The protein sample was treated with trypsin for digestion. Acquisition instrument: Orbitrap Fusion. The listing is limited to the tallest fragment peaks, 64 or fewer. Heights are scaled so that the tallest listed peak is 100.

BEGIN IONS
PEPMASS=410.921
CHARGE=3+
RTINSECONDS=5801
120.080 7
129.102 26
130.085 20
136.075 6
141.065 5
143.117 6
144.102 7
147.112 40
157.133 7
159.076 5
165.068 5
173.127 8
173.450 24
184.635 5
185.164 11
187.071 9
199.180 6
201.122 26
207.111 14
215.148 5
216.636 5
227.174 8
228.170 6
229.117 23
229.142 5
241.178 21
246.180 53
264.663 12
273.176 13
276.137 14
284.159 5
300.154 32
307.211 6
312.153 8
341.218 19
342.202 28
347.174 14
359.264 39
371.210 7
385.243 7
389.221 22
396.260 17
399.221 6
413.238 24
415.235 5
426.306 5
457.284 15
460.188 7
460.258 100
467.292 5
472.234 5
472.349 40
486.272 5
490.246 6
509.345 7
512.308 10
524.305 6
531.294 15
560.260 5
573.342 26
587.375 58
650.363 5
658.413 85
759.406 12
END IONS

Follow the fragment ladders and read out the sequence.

The precursor at m/z 410.921 with charge 3+ has a neutral mass of 1229.741 Da.

y series, read from the C-terminus, starting from water plus a proton (19.018):
y1 147.112: +128.094 = K
y2 246.180: +99.068 = V
y3 359.264: +113.084 = L/I
y4 472.349: +113.085 = L/I
y5 587.375: +115.026 = D
y6 658.413: +71.038 = A
Between the last y ion and the whole peptide (MH+): 572.34 = residues not identified by this step

b ladder (N-terminus first), start = proton (1.007):
b2 276.137: +275.130 = possibly F + Q, or K + M(+15.99)
b3 389.221: +113.084 = L/I
b4 460.258: +71.037 = A
b5 573.342: +113.084 = L/I
b? 759.406: +186.064 = possibly W, or A + D, or E + G

That gives [gap 275.130]LALADLLVK; these steps do not settle the rest. Read L as L or I.

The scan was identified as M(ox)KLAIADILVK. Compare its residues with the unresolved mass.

M(ox)K accounts for the 275.130 gap (calc. 275.130).
Peptide mass: 1229.742 Da (calculated).

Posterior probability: 0.99
Peaks accounted for:
m/z 460.258: b4
m/z 658.413: y6
m/z 587.375: y5
m/z 246.180: y2
m/z 472.349: y4
m/z 147.112: y1
m/z 359.264: y3
m/z 300.154: int(IAD)
m/z 342.202: int(DIL)
m/z 129.102: y1-18
m/z 201.122: int(DI-28)
m/z 573.342: b5
m/z 413.238: int(IADI)
m/z 229.117: int(DI)
m/z 389.221: b3
m/z 130.085: y1-17
m/z 396.260: b4-64
m/z 276.137: b2
m/z 759.406: b7
m/z 187.071: int(AD)
m/z 227.174: int(IL)
m/z 371.210: b3-18
m/z 509.345: b5-64
m/z 228.170: y2-18
m/z 199.180: int(IL-28)
m/z 159.076: int(AD-28)
m/z 426.306: int(KLAI)